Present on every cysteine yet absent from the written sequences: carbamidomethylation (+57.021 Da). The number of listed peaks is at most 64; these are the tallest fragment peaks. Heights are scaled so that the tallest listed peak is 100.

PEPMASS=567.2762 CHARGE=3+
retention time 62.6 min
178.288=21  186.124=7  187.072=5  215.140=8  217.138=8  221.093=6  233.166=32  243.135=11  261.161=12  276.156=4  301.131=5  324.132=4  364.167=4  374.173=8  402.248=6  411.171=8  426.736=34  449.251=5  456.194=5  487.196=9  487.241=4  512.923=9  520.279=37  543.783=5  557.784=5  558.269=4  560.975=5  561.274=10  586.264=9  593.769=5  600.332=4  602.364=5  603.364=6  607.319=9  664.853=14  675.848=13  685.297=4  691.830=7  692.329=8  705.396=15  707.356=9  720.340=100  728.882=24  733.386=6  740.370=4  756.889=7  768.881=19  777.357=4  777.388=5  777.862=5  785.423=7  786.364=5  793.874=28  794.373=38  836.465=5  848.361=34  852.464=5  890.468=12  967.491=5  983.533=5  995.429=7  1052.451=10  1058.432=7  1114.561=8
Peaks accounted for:
- y2 +EK, 276.156
- y4 +PF, 520.279
- y6 +GK, 705.396
- y7 +F, 852.464
- y7++, 426.736
- y8 +D, 967.491
- y9 +F, 1114.561
- y9++, 557.784
- y10++ +V, 607.319
- y11++ +H, 675.848
- y12++ +E, 740.370
- y13++ +G, 768.881
- y13+++, 512.923
- b2 +YG, 221.093
- b4 +EH, 487.196
- b5 +V, 586.264
- b7 +FD, 848.361
- b8 +F, 995.429
- b9 +G, 1052.451
- b13++, 777.357
- a5, 558.269
- prec-H2O+++, 561.274
- GEH internal, 324.132
- PFE internal, 374.173
- b13++ 13C, 777.862
Candidate: YGEHVFDFGKPFEK, 99%
PTMs: none; Chemical formula: C82H110N18O22; Mass error: +1.5 ppm; Matched intensity: 38%; Bonds covered: 12 of 13; Protein: Lysine--tRNA ligase, heat inducible (lysU, P0A8N6); Organism: Escherichia coli; Order not fixed by the main ion series: P11-F12

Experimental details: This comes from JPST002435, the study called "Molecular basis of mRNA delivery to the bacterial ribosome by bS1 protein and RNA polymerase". The sample was obtained from Escherichia coli. Recorded for this sample: fraction: peptide SEC fraction 10. Enzymatic digestion was performed using trypsin. Instrument: Orbitrap Fusion Lumos, HCD.